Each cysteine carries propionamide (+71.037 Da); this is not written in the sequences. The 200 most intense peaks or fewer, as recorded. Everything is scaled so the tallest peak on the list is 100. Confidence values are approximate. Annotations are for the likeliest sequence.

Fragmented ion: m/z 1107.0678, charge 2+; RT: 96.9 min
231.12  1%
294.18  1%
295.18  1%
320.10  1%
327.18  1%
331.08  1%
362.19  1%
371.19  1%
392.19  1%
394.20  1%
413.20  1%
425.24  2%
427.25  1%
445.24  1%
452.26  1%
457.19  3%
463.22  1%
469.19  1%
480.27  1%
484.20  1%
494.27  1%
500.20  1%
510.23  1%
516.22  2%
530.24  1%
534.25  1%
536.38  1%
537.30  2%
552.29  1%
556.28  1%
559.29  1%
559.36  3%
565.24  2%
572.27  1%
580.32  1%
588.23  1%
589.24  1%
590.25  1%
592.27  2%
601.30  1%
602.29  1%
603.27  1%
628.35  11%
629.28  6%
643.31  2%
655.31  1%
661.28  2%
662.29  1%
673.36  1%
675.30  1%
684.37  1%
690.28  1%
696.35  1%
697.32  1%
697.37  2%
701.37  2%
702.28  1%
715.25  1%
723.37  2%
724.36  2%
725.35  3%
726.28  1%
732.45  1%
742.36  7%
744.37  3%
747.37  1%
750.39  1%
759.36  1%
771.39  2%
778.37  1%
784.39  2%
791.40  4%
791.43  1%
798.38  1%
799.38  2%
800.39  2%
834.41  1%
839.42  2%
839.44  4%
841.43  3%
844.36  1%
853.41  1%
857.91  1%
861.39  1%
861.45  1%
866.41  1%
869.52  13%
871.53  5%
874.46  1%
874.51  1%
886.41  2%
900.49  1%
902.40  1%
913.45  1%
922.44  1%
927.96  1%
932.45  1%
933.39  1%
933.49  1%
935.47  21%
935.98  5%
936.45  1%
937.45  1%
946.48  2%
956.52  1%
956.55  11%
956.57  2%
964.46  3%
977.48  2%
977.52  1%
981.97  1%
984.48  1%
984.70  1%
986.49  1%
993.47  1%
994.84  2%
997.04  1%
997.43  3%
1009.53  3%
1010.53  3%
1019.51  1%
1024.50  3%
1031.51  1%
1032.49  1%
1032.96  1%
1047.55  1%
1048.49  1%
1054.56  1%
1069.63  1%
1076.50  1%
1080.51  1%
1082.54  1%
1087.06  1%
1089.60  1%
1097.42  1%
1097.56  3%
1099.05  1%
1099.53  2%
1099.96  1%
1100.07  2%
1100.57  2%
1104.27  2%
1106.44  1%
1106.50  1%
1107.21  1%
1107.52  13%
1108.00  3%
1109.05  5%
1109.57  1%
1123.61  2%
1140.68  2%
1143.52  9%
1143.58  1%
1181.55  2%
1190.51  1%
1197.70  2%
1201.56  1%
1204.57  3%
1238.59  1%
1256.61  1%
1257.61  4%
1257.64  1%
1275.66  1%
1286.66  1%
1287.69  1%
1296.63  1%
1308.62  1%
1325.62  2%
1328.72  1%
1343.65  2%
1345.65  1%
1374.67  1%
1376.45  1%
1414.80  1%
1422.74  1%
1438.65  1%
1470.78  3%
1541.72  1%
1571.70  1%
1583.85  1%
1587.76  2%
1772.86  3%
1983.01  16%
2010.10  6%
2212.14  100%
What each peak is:
294.18	y2+ +FK
572.27	y4+ +DY
643.31	y5+ +A
839.44	y7+ +PV
1009.53	y9+ +GL
1587.76	y13+
1772.86	y15+ +GQ
935.47	y16++ +P
1983.01	y17+ +L
231.12	b2+ +VM
800.39	b7+
1204.57	b10+ +QYL
1374.67	b12+ +GL
724.36	y6-H2O+
725.35	y6-NH3+
480.27	b5-H2O+
935.98	y16++ isotope
1010.53	y9+ isotope
ID: VMLPGQCQYLGLPVADYFK, 0.90
Intensity explained: 15%
Cleavages seen: 10 of 18
Organism: Homo sapiens
Observed mass: 2212.121 Da
Stretches of unproven order: V1-M2, G5-Q6, Q8-L10, G11-L12, P13-V14, D16-Y17, F18-K19

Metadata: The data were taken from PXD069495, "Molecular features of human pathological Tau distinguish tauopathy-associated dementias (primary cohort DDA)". Sample source (organism): Homo sapiens. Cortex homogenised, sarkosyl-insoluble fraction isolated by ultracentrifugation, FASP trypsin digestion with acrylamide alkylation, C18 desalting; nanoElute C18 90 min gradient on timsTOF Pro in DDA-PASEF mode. Conditions of this sample: material: cerebral cortex; clinical group: Alzheimer disease; extract: sarkosyl-insoluble fraction. The peptides result from digestion with trypsin. Acquisition instrument: timsTOF Pro.